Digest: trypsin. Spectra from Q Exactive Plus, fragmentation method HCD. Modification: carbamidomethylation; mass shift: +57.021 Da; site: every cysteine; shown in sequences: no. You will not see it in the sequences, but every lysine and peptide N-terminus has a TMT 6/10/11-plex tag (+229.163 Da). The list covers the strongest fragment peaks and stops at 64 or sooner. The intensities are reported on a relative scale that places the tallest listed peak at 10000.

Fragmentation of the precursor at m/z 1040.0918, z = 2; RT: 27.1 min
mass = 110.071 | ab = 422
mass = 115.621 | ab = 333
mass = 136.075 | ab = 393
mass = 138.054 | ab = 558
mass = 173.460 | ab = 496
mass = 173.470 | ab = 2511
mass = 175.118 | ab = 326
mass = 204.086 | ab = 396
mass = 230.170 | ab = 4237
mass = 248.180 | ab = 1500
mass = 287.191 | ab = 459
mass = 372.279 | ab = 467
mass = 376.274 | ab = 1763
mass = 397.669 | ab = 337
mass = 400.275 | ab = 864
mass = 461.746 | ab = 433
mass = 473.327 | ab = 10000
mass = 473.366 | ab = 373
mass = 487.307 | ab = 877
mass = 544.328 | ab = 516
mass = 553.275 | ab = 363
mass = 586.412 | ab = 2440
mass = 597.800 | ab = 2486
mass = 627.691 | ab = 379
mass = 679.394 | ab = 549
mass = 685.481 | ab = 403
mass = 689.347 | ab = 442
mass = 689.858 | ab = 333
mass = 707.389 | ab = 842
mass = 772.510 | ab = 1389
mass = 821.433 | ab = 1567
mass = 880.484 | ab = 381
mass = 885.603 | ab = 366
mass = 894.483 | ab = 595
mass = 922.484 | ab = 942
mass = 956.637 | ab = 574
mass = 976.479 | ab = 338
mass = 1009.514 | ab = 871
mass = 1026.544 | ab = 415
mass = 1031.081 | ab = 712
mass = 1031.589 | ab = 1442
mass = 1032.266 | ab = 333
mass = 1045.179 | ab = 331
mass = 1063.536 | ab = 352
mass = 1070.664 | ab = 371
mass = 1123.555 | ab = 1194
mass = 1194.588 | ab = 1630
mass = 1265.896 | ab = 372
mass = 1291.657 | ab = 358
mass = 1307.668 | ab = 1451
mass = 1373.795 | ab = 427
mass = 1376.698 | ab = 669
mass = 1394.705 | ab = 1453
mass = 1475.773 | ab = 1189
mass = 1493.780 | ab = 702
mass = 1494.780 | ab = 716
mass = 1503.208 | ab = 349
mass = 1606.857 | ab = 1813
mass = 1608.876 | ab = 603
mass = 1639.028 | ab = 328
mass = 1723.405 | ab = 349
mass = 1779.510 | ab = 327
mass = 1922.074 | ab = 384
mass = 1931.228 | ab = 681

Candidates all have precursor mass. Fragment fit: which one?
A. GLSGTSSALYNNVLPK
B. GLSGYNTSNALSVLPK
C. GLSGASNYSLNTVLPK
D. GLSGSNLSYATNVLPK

Selected: B, GLSGYNTSNALSVLPK. How many b and y ions does each candidate match? 11 for A, 22 for B, 11 for C and 11 for D.

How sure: 0.99
Marked peaks:
136.08 → imm. Y
230.17 → tag ion
287.19 → b1
372.28 → a2
376.27 → y1
400.28 → b2
473.33 → y2
487.31 → b3
544.33 → b4
586.41 → y3
679.39 → a5
685.48 → y4
707.39 → b5
772.51 → y5
821.43 → b6
885.60 → y6
894.48 → a7
922.48 → b7
956.64 → y7
1009.51 → b8
1031.08 → prec-H2O^2
1031.59 → prec-NH3^2
1070.66 → y8
1123.56 → b9
1194.59 → b10
1307.67 → b11
1376.70 → b12-H2O
1394.71 → b12
1475.77 → b13-H2O
1493.78 → b13
1494.78 → b13 M+1
1606.86 → b14